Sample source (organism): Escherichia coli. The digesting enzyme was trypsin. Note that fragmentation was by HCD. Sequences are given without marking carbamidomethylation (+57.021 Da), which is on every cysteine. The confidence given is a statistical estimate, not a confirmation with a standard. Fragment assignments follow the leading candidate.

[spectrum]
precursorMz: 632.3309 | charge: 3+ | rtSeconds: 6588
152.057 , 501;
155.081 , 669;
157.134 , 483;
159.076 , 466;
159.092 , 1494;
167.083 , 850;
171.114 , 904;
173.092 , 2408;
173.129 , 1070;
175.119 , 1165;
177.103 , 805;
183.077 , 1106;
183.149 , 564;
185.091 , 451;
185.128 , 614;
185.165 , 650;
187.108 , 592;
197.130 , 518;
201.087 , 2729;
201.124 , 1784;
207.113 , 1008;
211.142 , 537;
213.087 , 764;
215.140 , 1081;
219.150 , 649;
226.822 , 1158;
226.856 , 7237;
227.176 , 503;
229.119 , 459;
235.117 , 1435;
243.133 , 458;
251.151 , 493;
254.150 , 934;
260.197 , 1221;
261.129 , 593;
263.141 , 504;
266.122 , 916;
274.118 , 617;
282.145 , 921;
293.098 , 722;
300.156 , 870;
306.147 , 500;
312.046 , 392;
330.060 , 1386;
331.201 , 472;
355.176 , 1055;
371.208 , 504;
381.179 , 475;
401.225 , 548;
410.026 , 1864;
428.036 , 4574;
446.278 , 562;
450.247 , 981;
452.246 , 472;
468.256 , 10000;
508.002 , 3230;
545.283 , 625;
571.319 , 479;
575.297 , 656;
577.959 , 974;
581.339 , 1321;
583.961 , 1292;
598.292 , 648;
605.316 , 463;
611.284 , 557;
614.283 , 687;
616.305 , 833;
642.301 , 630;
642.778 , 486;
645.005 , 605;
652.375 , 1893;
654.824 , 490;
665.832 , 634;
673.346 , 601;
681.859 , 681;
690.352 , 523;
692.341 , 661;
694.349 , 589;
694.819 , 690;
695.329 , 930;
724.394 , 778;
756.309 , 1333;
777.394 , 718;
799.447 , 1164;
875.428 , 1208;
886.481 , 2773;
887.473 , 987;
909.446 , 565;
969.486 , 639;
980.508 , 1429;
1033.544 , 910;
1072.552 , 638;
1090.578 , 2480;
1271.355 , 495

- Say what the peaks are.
  371.208 y3 +HSK | 468.256 y4 +P | 581.339 y5 +I | 652.375 y6 +A | 799.447 y7 +F | 886.481 y8 +S | 1033.544 y9 +F | 1090.578 y10 +G | 201.087 b2 +EA | 300.156 b3 +V | 177.103 y3-H2O^2+ | 450.247 y4-H2O | 1072.552 y10-H2O | 183.077 b2-H2O | 282.145 b3-H2O | 173.092 a2 | 306.147 internal SFA

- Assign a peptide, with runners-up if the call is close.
  EAVFSTGLGFSFAIPHSK
Match confidence: high, 99%
Also possible: -

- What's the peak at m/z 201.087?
  m/z 201.087: b2, the first 2 residues (EA), charge 1+.

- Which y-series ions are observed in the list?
  y3, y4, y5, y6, y7, y8, y9 and y10.